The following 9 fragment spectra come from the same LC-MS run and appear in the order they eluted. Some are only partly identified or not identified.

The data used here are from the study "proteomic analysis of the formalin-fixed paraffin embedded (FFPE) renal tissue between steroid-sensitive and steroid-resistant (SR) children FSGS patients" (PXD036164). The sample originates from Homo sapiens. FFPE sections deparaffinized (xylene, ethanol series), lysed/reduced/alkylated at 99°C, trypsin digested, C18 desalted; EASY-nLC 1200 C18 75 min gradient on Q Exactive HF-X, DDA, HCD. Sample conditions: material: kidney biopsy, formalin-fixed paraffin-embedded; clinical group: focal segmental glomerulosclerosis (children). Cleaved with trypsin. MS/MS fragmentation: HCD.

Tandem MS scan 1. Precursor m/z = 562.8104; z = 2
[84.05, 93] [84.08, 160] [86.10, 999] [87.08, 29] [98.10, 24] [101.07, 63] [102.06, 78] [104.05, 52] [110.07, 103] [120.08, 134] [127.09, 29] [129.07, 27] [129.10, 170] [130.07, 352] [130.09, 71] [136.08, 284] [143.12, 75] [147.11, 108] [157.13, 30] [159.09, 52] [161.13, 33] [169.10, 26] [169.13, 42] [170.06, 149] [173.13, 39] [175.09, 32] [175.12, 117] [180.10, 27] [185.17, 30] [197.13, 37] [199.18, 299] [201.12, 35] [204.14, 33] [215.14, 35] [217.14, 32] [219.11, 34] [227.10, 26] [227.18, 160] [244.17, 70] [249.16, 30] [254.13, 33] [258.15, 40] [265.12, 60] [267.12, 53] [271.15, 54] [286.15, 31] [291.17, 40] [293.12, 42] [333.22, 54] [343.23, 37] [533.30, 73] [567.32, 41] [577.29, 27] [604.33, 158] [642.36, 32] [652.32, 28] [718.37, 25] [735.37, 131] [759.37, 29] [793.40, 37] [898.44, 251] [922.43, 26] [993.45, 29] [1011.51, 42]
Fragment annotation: y1+ +K at 147.11, y5+ at 533.30, y6+ +A at 604.33, y7+ +M at 735.37, y8+ +Y at 898.44, b2+ +IL at 227.18, y1-H2O+ at 129.10, y1-NH3+ at 130.09, y2-NH3+ at 201.12, y5-H2O++ at 258.15, a2+ at 199.18, imm(K-NH3) at 84.08, imm(L/I) at 86.10, imm(M) at 104.05, imm(Y) at 136.08
Rank 1: ILYMAAE(+14.02)TAK
Confidence: tentative, 45%
Competing matches: ILYMAAETAK(+14.02) [speculative, 10%]
These differ only in where the modification sits.

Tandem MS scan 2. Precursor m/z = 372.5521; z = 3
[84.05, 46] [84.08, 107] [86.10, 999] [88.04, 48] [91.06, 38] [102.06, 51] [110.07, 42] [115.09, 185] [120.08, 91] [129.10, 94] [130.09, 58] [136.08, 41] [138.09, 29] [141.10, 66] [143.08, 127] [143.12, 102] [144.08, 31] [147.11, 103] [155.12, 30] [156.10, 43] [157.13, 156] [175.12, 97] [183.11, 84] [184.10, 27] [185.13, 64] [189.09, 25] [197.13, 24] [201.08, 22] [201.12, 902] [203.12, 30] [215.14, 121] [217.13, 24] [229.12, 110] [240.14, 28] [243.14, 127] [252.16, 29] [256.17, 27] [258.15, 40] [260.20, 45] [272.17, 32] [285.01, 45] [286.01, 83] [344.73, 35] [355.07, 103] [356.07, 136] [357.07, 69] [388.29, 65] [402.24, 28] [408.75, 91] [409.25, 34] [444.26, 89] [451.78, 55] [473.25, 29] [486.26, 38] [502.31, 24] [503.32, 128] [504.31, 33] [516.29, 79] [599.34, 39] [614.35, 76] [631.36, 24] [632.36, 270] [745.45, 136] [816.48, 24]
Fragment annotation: y1+ +K at 147.11, y3+ +K(+14.02)V at 388.29, y4+ +D at 503.32, y4++ at 252.16, y5+ +E at 632.36, y6+ +L at 745.45, y7+ +A at 816.48, y7++ at 408.75, y8++ +A at 444.26, b2+ +DL at 229.12, y1-H2O+ at 129.10, y1-NH3+ at 130.09, y5-H2O+ at 614.35, a1+ at 88.04, a2+ at 201.12, int. AA-CO at 115.09, int. AA at 143.08, int. LA-CO at 157.13, int. LA at 185.13, int. LE-CO at 215.14, int. LE at 243.14, int. LAA at 256.17, int. DK(+14.02) at 258.15, int. EDK(+14.02)V at 486.26, imm(E-H2O) at 84.05, imm(K-NH3) at 84.08, imm(L/I) at 86.10, imm(E) at 102.06
Rank 1: DLAALEDK(+14.02)VK
Confidence: tentative, 55%

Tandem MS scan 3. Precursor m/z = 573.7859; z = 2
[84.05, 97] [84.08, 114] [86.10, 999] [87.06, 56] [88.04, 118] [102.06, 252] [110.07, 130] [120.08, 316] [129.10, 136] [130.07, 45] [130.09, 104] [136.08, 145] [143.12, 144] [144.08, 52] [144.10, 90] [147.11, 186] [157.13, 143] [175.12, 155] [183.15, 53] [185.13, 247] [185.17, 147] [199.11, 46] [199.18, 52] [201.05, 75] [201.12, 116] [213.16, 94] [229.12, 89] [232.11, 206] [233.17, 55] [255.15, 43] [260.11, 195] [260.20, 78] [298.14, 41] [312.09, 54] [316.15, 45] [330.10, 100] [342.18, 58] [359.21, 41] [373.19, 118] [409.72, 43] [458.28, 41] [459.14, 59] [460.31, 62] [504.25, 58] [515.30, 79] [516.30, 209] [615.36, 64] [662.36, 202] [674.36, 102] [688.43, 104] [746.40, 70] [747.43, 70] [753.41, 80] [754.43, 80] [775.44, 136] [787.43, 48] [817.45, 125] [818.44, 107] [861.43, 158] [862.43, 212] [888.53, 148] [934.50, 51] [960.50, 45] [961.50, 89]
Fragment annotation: y1+ +K at 147.11, y2+ +I at 260.20, y4+ +SL at 460.31, y6+ +LD at 688.43, b2+ +(+27.99)-GD at 201.05, b3+ +E at 330.10, b4+ +E at 459.14, y1-H2O+ at 129.10, y1-NH3+ at 130.09, b3-H2O+ at 312.09, int. LDS-H2O at 298.14, int. LDS at 316.15, imm(E-H2O) at 84.05, imm(K-NH3) at 84.08, imm(L/I) at 86.10, imm(D) at 88.04, imm(E) at 102.06
Rank 1: (+27.99)-GDEELDSLIK
Confidence: fair, 70%

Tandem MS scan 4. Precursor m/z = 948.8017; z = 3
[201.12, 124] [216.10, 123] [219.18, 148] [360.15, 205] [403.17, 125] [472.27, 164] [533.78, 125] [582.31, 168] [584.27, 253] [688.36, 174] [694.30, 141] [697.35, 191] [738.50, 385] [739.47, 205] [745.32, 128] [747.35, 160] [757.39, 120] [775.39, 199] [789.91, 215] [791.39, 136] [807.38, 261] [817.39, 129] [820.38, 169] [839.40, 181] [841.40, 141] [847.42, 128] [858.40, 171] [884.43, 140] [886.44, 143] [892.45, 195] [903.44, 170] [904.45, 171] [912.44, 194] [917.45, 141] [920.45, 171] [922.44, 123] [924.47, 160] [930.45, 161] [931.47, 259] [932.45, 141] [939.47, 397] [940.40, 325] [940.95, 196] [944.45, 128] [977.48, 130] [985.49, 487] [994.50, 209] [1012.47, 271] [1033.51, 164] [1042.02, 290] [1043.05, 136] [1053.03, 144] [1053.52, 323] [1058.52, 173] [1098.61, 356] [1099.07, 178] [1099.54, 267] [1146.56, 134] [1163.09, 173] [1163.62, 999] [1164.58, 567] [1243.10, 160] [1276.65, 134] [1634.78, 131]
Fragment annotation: y5+ at 584.27, y6+ +L at 697.35, y8+ +NI at 924.47, y10++ +AA at 533.78, y11+ +P at 1163.62, y11++ at 582.31, y14++ +C(+57.02)K(+14.02)I at 789.91, y15++ +D at 847.42, y17++ +FE at 985.49, y18++ +I at 1042.02, y20++ +EL at 1163.09, y21++ +C(+57.02) at 1243.10, b4+ at 360.15, b14++ at 841.40, y11-NH3+ at 1146.56, y16-NH3++ at 903.44, y18-NH3++ at 1033.51
Rank 1: GSNTC(+57.02)ELIFEDC(+57.02)K(+14.02)IPAANILGHENK
Confidence: speculative, 35%

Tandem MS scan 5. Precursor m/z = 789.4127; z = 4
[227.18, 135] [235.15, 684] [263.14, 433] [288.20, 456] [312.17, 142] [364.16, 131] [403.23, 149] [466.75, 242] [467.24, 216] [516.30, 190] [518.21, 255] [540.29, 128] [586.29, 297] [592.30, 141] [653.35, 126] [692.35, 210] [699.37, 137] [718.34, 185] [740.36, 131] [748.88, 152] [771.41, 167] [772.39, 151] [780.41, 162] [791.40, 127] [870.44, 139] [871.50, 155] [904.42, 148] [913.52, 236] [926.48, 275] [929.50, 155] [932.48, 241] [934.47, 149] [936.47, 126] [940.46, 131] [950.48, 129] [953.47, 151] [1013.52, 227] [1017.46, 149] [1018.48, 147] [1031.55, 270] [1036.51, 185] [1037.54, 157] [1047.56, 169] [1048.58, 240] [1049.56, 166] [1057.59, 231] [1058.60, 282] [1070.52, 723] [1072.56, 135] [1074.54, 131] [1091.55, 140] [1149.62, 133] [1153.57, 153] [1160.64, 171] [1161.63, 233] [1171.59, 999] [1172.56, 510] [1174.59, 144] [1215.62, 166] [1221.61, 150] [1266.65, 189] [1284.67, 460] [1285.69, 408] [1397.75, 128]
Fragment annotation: none
Rank 1: unidentified

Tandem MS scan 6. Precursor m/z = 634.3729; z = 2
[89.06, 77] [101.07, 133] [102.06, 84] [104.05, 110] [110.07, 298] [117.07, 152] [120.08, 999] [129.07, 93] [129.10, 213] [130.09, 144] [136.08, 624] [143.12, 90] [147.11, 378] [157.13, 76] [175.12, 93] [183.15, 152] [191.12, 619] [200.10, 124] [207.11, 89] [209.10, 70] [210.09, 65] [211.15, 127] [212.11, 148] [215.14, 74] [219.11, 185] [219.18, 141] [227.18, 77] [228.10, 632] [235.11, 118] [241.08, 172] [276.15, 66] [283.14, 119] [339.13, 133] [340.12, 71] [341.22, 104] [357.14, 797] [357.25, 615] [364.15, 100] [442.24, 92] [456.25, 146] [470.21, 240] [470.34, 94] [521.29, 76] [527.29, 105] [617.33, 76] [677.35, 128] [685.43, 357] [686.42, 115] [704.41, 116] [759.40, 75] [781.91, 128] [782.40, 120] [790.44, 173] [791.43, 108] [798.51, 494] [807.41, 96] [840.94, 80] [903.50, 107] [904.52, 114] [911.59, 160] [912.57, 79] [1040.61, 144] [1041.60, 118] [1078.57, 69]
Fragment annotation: y1+ +K at 147.11, y3+ +PI at 357.25, y4+ +L at 470.34, y6+ +SQ at 685.43, y7+ +L at 798.51, y8+ +I at 911.59, b2+ +(+27.99)-AQ at 228.10, b3+ +E at 357.14, y1-H2O+ at 129.10, y1-NH3+ at 130.09, b2-H2O+ at 210.09, b3-H2O+ at 339.13, a2+ at 200.10, imm(Q) at 101.07, imm(E) at 102.06
Rank 1: (+27.99)-AQEILSQLPIK
Confidence: good, 85%
Explained intensity: 37%
Protein match: Glutaredoxin-1 (GLRX, P35754)
Residues: 29-39
Organism: Homo sapiens
Order not fixed by the main ion series: A1-Q2, S6-Q7, P9-I10

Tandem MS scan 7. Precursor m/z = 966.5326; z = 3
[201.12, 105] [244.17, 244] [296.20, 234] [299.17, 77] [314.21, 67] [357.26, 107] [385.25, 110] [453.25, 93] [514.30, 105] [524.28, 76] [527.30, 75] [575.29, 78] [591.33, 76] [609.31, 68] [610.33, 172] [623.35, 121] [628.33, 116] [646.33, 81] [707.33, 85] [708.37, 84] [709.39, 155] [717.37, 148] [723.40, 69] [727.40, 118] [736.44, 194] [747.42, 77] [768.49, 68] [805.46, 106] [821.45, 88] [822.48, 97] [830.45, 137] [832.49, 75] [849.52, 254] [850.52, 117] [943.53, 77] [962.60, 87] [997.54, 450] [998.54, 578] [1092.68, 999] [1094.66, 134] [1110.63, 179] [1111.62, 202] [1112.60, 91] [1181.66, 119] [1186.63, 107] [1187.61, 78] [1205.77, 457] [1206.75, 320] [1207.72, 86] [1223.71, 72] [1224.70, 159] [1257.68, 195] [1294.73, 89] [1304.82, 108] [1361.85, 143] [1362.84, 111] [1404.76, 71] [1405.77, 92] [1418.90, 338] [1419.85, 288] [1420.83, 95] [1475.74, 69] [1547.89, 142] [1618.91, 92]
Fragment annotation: y5+ at 575.29, y6+ +A at 646.33, y7+ +A at 717.37, y8+ +I at 830.45, y9+ +L at 943.53, y11+ +DQ at 1186.63, y12+ +A at 1257.68, y14+ +AF at 1475.74, b3+ +AIN at 299.17, b10+ at 1110.63, b11+ +A at 1181.66, b11++ at 591.33, b12+ +L at 1294.73, b14++ +QA at 747.42, y2-NH3+ at 201.12, b13-H2O+ at 1404.76, b13-NH3+ at 1405.77
Rank 1: AINVQEEK(+14.02)IAALQAFADQLIAAGHYAK
Confidence: tentative, 50%
Competing matches: AINVQE(+14.02)EKIAALQAFADQLIAAGHYAK [speculative, 20%]; AINVQEE(+14.02)KIAALQAFADQLIAAGHYAK [speculative, 20%]
These differ only in where the modification sits.
Protein match: Spectrin alpha chain, non-erythrocytic 1 (SPTAN1, Q13813)
Residues: 1493-1519
Organism: Homo sapiens

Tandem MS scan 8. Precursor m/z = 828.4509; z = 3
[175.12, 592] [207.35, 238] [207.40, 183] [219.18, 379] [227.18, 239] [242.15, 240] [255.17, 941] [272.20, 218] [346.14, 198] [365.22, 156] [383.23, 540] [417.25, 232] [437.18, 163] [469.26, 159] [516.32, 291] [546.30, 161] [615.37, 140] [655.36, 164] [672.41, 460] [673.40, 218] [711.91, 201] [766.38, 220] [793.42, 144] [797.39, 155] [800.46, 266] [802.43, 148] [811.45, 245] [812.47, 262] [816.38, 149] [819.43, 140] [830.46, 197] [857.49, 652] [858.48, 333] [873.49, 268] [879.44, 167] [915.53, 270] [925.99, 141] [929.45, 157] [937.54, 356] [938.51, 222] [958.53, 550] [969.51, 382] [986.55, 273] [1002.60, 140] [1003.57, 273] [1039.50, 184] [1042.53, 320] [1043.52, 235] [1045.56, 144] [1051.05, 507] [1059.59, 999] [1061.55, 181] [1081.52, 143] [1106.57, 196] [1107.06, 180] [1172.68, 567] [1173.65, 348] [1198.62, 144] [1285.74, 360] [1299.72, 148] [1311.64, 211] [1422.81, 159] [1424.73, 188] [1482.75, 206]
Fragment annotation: y1+ +R at 175.12, y3+ +LE at 417.25, y4+ +V at 516.32, y5+ +V at 615.37, y6+ +G at 672.41, y7+ +Q at 800.46, y8+ +G at 857.49, y9+ +T at 958.53, y10+ +T at 1059.59, y11+ +L at 1172.68, y12+ +L at 1285.74, y13+ +H at 1422.81, y13++ at 711.91, y17++ at 925.99, y18++ +S at 969.51, y19++ +Y at 1051.05, b2+ +(+27.99)-LL at 255.17, b3+ +Q at 383.23, b4+ +Y at 546.30, b11+ at 1311.64, b12+ +L at 1424.73, y10-NH3+ at 1042.53, y20-NH3++ at 1106.57, b3-H2O+ at 365.22, b9-H2O+ at 1043.52, a2+ at 227.18, int. LQ at 242.15
Rank 1: (+27.99)-LLQYSDALEHLLTTGQGVVLER
Confidence: good, 85%
Explained intensity: 56%
Protein match: NADH dehydrogenase [ubiquinone] 1 alpha subcomplex subunit 10, mitochondrial (NDUFA10, O95299)
Residues: 140-161
Organism: Homo sapiens
Order not fixed by the main ion series: L1-L2, D6-E9, L20-E21

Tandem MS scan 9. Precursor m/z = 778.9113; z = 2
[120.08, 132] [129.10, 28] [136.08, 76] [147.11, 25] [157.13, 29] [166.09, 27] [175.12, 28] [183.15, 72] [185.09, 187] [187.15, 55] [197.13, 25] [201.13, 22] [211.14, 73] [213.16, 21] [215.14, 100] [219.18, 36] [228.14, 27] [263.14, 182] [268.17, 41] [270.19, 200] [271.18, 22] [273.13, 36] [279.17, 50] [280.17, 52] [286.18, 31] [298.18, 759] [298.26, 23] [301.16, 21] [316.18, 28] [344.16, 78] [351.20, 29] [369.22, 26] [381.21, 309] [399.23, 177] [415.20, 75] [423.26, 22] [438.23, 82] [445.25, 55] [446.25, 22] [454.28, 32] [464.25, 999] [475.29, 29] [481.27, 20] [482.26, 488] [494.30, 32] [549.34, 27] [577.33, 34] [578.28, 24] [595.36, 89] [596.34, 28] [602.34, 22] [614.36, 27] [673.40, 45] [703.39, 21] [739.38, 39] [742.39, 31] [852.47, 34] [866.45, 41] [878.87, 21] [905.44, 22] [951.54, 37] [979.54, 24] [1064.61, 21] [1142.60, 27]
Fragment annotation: y1+ +K at 147.11, y4+ +SQL at 475.29, y6+ +EV at 703.39, y7+ +Y at 866.45, y8+ +L at 979.54, y9+ +Y at 1142.60, b2+ +(+27.99)-ML at 273.13, b3+ +A at 344.16, b4+ +A at 415.20, y1-H2O+ at 129.10, y8-H2O++ at 481.27, imm(Y) at 136.08
Rank 1: (+27.99)-MLAAYLYEVSQLK
Confidence: tentative, 40%